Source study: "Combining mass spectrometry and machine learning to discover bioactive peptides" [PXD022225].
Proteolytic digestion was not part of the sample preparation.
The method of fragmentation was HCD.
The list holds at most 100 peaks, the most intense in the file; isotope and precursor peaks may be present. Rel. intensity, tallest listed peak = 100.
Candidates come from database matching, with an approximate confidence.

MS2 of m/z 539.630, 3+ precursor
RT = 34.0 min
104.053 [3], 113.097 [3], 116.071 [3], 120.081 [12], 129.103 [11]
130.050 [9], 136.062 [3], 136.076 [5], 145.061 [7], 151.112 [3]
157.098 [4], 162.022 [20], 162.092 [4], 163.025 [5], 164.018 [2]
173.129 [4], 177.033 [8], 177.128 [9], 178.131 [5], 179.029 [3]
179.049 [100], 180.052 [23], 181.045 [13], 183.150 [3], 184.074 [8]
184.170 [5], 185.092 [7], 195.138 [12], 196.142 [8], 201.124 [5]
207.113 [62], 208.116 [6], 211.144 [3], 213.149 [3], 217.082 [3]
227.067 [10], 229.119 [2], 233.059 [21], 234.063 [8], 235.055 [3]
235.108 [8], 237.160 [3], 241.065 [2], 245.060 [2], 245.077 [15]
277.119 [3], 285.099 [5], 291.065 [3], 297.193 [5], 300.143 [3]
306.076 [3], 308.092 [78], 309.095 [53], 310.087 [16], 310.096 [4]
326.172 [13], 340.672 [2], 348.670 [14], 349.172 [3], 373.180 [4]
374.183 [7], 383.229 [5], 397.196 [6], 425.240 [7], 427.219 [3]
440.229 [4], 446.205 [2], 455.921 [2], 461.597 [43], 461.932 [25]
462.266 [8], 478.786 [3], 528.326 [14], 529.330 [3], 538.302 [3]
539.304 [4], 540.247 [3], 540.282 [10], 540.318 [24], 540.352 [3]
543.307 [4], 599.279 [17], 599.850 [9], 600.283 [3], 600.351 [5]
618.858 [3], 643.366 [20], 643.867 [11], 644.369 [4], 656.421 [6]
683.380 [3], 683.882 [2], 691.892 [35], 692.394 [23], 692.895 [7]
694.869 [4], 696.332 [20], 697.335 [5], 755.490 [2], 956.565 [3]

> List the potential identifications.
SFPSLENSVKPRKQ [0.99]

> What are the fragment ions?
| m/z | ion |
|---|---|
| 120.081 | imm. F |
| 130.050 | y1-NH3 |
| 207.113 | a2 |
| 208.116 | a2 iso1 |
| 235.108 | b2 |
| 427.219 | internal PSLE |
| 461.597 | y12³⁺ |
| 461.932 | y12³⁺ iso1 |
| 462.266 | y12³⁺ iso2 |
| 478.786 | y8²⁺ |
| 528.326 | y4 |
| 529.330 | y4 iso1 |
| 543.307 | y9²⁺ |
| 599.850 | y10²⁺ |
| 600.351 | y10²⁺ iso1 |
| 643.366 | y11²⁺ |
| 643.867 | y11²⁺ iso1 |
| 644.369 | y11²⁺ iso2 |
| 656.421 | y5 |
| 683.380 | y12-NH3²⁺ |
| 683.882 | y12-NH3²⁺ iso1 |
| 691.892 | y12²⁺ |
| 692.394 | y12²⁺ iso1 |
| 692.895 | y12²⁺ iso2 |
| 755.490 | y6 |
| 956.565 | y8 |